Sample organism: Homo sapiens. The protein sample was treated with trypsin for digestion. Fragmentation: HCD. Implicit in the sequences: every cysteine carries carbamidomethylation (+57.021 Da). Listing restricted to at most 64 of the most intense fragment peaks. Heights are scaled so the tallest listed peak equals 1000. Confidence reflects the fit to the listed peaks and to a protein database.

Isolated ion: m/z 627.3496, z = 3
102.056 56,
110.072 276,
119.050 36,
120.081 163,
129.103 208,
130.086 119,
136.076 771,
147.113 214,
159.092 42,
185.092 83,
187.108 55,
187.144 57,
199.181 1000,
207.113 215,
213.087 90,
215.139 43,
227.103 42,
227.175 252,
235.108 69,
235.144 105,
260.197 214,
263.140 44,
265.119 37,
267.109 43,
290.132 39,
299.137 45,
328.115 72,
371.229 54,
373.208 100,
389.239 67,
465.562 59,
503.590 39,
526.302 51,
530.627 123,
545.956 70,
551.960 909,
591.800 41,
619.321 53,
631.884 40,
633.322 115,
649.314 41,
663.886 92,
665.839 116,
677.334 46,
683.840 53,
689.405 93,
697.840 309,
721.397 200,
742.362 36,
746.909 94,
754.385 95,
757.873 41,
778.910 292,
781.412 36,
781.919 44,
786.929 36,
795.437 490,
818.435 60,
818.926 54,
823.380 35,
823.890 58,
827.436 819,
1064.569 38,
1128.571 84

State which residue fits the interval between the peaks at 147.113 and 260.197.
The gap equals 113.084 and corresponds to leucine or isoleucine (L/I), which has a residue mass of 113.084.

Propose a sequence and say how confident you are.
LIPDDVM(ox)TRLALHELK
How sure: firm
Lower-ranked matches: n/a

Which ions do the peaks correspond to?
* 199.181 = a2
* 551.960 = y14+++
* 827.436 = y14++
* 795.437 = y14-CH4SO++
* 778.910 = y13++
* 110.072 = Imm-H
* 227.175 = b2
* 147.113 = y1
* 260.197 = y2
* 129.103 = y1-H2O
* 721.397 = y12++
* 130.086 = y1-NH3
* 746.909 = y13-CH4SO++
* 663.886 = y11++
* 213.087 = int(PD)
* 185.092 = int(PD-CO)
* 328.115 = int(PDD)
* 389.239 = y3
* 818.435 = y14-H2O++
* 102.056 = Imm-E
* 371.229 = y3-H2O
* 818.926 = y14-NH3++
* 526.302 = y4
* 267.109 = int(HE)
* 631.884 = y11-CH4SO++